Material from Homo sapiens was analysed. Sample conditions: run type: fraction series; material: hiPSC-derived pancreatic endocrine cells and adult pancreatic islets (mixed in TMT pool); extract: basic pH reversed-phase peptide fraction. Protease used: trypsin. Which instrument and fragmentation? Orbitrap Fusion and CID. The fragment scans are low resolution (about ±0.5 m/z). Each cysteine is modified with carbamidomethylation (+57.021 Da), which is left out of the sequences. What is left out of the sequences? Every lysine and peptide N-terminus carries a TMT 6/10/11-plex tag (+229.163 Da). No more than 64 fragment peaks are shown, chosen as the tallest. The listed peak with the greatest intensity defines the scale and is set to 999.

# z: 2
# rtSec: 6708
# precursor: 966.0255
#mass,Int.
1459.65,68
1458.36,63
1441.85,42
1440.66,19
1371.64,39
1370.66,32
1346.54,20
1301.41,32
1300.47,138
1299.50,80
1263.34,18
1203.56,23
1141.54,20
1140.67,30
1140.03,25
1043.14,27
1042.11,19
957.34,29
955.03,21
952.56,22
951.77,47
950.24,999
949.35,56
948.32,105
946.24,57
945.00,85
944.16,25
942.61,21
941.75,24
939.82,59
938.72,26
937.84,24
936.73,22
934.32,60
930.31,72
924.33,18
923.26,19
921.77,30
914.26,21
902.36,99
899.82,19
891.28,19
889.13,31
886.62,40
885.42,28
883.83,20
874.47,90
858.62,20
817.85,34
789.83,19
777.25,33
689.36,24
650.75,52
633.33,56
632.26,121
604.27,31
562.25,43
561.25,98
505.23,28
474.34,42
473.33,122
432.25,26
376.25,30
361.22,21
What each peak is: b1 at 361.22 | y1 at 376.25 | b2 at 432.25 | y2 at 473.33 | y2 13C at 474.34 | b3 at 561.25 | b3 13C at 562.25 | a4 at 604.27 | b4 at 632.26 | b4 13C at 633.33 | a7 at 885.42 | y11 at 1370.66 | b12-H2O at 1440.66
Possible identities:
1) MAEAPPSEAMTLPK (prob. 0.99)
Elemental formula: C79[13C]8H145N17[15N]2O25S2
Calculated monoisotopic mass: 1930.0310 Da
Precursor mass error: +2.8 ppm
Intensity explained: 18%
Taxon: Homo sapiens
Precursor neutral mass: 1930.036 Da